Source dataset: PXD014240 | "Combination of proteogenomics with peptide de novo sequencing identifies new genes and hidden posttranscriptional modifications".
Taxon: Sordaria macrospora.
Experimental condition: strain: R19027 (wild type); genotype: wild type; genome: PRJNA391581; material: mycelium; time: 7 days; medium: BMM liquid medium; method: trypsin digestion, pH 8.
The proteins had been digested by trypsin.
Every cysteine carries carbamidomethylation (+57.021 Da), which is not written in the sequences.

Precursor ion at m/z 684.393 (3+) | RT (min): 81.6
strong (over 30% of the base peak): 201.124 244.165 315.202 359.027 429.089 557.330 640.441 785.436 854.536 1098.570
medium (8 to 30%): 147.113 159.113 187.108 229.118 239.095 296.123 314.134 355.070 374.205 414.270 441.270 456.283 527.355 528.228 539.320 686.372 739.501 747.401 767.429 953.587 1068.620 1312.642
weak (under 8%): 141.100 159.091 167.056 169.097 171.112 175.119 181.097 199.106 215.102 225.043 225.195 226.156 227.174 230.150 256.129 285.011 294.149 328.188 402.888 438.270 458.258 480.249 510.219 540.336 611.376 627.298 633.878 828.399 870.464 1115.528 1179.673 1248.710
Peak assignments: y_1 147.113, y_2 244.165, y_3 315.202, y_4 414.270, y_5 527.355, y_6 640.441, y_7 739.501, y_8 854.536, y_9 953.587, y_10 1068.620, y_12^2 633.878, b_2 229.118, b_4 458.258, b_5 557.330, b_6 686.372, b_7 785.436, b_10 1098.570, b_12 1312.642, y_2-H2O 226.156, y_12-H2O 1248.710, b_5-H2O 539.320, b_7-H2O 767.429, a_2 201.124, internal AP-CO 141.100, internal AP 169.097, internal VA 171.112, internal PT-H2O 181.097, internal DV-CO 187.108, internal PT 199.106, internal DV 215.102, internal IL 227.174, internal TK 230.150, internal PTD-H2O 296.123, internal PTD 314.134, internal VEV 328.188, internal DVIL 441.270, internal KVEV 456.283, internal PTDVD 528.228, internal PTDVDV 627.298
Best candidate: DLTKVEVPTDVDVILVAPK [0.99]
Theoretical neutral mass: 2050.1562 Da
Intensity explained: 75%
Taxon: Sordaria macrospora
Measured neutral mass: 2050.157 Da